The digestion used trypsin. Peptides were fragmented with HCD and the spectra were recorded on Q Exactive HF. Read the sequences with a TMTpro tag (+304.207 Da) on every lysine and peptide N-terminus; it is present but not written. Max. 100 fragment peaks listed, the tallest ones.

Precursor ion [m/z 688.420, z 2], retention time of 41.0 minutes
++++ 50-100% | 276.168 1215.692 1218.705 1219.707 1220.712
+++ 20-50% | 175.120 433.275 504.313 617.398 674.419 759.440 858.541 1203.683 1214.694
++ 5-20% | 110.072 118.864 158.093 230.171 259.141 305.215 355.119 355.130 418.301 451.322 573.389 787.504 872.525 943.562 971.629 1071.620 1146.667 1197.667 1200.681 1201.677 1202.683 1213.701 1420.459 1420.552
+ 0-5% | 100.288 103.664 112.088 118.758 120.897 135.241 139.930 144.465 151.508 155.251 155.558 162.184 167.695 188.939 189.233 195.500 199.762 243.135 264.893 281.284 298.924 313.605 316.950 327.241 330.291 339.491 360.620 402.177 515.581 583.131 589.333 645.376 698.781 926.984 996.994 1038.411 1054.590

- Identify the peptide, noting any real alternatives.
    QAIGIALETR [0.99]

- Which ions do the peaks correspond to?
  276.168 -> y2, 674.419 -> b4, 433.275 -> b1, 175.120 -> y1, 504.313 -> b2, 759.440 -> y7, 858.541 -> b6, 617.398 -> b3, 943.562 -> y9, 259.141 -> y2-NH3, 787.504 -> b5, 158.093 -> y1-NH3, 872.525 -> y8, 305.215 -> intact tag, 971.629 -> b7, 589.333 -> y5, 112.088 -> imm. R-NH3

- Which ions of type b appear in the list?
  b1, b2, b3, b4, b5, b6 and b7.